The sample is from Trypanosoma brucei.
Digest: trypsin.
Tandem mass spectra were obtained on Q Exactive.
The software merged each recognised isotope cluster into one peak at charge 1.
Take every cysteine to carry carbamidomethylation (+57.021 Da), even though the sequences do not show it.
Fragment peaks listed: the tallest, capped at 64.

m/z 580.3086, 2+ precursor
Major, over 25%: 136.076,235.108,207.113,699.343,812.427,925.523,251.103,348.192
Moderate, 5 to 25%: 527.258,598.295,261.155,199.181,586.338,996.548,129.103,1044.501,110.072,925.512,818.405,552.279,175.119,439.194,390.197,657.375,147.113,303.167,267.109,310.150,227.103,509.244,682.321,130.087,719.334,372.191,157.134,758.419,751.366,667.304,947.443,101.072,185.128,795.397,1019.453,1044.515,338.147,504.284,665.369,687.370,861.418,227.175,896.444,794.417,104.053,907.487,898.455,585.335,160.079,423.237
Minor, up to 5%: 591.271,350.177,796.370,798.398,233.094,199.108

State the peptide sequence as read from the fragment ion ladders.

The 2+ precursor ion, m/z 580.3086, has neutral mass 1158.603 Da.

For the y series, read from the C-terminus and start from water plus a proton (19.018):
y1 147.113: +128.095 = K
y2 261.155: +114.042 = N
y3 390.197: +129.042 = E
y4 527.258: +137.061 = H
y5 598.295: +71.037 = A
y6 699.343: +101.048 = T
y7 812.427: +113.084 = L/I
y8 925.512: +113.085 = L/I
y9 996.548: +71.036 = A
Beyond the last y ion, up to the whole peptide (MH+): 163.06 = Y

In the b series, reading runs from the N-terminus and begins at a proton (1.007):
b2 235.108: +234.101 = a gap that fits A + Y, or F + S, or H + P (order open)
b3 348.192: +113.084 = L/I

Sequence matched: YALLTAHENK (theoretical mass 1158.603 Da). The masses do not tell L from I, so that choice is not read from the ladders.

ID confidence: 99%
Ions assigned: y1 = 147.113, y2 = 261.155, y3 = 390.197, y4 = 527.258, y5 = 598.295, y6 = 699.343, y6²⁺ = 350.177, y7 = 812.427, y8 = 925.512, y9 = 996.548, b2 = 235.108, b3 = 348.192, y1-H2O = 129.103, y1-NH3 = 130.087, y3-H2O = 372.191, y4-H2O = 509.244, y6-NH3 = 682.321, y7-H2O = 794.417, y7-NH3 = 795.397, a2 = 207.113, AL-CO internal = 157.134, AL internal = 185.128, LL-CO internal = 199.181, LL internal = 227.175, HE internal = 267.109, TAH internal = 310.150, AHE internal = 338.147, LTAH internal = 423.237, TAHE internal = 439.194, imm H = 110.072, imm Y = 136.076